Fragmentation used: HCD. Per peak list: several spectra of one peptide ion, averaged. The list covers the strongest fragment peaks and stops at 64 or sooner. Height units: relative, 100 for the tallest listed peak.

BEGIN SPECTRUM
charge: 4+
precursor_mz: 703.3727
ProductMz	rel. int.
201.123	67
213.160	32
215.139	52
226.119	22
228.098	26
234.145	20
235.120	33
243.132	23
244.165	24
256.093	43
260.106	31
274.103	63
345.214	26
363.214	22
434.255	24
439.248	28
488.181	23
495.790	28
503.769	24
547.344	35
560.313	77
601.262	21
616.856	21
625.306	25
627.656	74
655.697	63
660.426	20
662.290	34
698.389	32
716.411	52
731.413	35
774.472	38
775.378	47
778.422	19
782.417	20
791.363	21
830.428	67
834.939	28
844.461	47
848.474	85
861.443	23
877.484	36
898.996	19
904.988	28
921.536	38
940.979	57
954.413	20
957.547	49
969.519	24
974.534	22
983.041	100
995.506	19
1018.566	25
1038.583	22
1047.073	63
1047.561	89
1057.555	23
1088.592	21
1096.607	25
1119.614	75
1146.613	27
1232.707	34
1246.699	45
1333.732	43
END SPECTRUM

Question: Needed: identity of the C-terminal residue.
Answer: Arginine (R)

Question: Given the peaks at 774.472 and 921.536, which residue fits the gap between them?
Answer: Gap: 147.064 | Match: phenylalanine (F) | Residue mass: 147.068

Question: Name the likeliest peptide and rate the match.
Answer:
1. DGTMTLVGAPATPHKSPEVFNLIMKR [near certain, 99%]

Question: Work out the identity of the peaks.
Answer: 226.119 int(GAP), 256.093 b3-H2O, 274.103 b3, 363.214 int(PHK), 434.255 y3, 488.181 b5-H2O, 547.344 y4, 601.262 b6-H2O, 655.697 y17³⁺, 660.426 y5, 698.389 y19³⁺, 731.413 y12²⁺, 774.472 y6, 775.378 b8, 848.474 y14²⁺, 898.996 y15²⁺, 921.536 y7, 974.534 y17-NH3²⁺, 983.041 y17²⁺, 1018.566 y18²⁺, 1047.073 y19²⁺, 1047.561 y19²⁺ isotope, 1096.607 y20²⁺, 1246.699 y10, 1333.732 y11

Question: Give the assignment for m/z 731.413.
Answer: m/z 731.413 is due to y12²⁺, that is, the last 12 residues (KSPEVFNLIMKR), charge 2+.

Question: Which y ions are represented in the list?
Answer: y3, y4, y5, y6, y7, y10, y11, y12, y14, y15, y17, y18, y19 and y20.

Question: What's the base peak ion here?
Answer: The identity of the m/z 983.041 peak is y17²⁺: the last 17 residues (PATPHKSPEVFNLIMKR), charge 2+.